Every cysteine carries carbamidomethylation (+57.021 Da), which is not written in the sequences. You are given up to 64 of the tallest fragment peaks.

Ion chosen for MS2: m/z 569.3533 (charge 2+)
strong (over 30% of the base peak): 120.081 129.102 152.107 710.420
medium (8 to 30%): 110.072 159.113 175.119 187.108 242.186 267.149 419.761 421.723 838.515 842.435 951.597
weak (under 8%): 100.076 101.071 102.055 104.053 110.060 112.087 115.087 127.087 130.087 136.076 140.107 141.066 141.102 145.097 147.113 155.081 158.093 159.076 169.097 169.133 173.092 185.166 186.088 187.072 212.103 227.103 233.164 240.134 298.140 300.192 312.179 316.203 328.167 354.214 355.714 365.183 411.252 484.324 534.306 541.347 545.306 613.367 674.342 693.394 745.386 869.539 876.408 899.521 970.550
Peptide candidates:
#1 SVLKPEIK[+68.0262]R, fairly high
Modified residues: crotonylation on K8
Molecular formula: C52H92N14O14
Calculated mass: 1136.6917 Da
Mass error: +0.3 ppm
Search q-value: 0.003
From protein: Aerobic glycerol-3-phosphate dehydrogenase (glpD, P13035)
Residues whose order the peaks leave open: S1-V2, I7-K8
Ions assigned: 102.055 [Imm-E], 112.087 [Imm-R-NH3], 158.093 [y1-NH3], 159.113 [a2], 169.097 [b2-H2O], 175.119 [y1], 187.108 [b2], 300.192 [b3], 354.214 [y2-NH3], 355.714 [y5²⁺], 411.252 [y6-NH3²⁺], 419.761 [y6²⁺], 484.324 [y3], 613.367 [y4], 693.394 [y5-NH3], 710.420 [y5], 838.515 [y6], 951.597 [y7]

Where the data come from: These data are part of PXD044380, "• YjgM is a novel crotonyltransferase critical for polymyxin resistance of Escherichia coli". Taxonomy: Escherichia coli. Cleaved with trypsin. Mass spectrometer Q Exactive, fragmentation HCD.